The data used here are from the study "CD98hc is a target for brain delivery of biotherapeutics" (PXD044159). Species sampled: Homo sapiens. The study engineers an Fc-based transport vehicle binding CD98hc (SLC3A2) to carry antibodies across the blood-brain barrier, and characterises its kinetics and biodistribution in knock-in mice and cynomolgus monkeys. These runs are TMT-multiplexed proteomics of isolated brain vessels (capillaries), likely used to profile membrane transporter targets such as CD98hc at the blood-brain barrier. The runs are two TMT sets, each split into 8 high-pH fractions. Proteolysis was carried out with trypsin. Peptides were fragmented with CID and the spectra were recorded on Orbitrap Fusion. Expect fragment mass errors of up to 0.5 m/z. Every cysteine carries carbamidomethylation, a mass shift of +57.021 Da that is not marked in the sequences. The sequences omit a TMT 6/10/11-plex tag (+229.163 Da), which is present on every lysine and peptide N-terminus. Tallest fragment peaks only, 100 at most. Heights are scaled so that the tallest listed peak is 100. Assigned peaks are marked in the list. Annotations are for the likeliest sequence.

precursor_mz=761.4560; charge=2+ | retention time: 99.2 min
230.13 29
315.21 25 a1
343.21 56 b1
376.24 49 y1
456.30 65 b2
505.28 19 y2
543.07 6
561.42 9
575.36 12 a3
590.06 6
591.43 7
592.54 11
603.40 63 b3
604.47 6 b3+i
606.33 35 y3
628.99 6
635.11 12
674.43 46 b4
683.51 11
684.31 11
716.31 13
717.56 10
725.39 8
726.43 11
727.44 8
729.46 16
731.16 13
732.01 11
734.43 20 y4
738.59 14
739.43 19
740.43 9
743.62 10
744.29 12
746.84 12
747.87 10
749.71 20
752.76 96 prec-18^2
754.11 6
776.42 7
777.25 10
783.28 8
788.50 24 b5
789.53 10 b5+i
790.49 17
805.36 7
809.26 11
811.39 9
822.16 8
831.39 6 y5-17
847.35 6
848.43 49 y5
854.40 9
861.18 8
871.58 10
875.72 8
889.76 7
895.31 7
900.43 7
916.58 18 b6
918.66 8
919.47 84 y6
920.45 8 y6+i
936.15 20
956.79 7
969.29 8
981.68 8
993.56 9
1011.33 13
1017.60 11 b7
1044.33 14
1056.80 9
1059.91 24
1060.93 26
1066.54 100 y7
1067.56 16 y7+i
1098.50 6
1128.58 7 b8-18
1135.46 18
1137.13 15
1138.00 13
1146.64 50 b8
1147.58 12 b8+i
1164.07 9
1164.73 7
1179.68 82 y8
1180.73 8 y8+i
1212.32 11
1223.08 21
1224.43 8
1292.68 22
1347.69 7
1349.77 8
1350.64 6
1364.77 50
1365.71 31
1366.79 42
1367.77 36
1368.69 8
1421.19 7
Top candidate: LLFANQTEK (very strong, 99%)
Mods: only the fixed ones | Molecular formula: C64[13C]8H118N14[15N]2O19 | Theoretical neutral mass: 1520.8968 Da | Precursor error: +0.4 ppm | Measured neutral mass: 1520.897 Da | Stretches of unproven order: none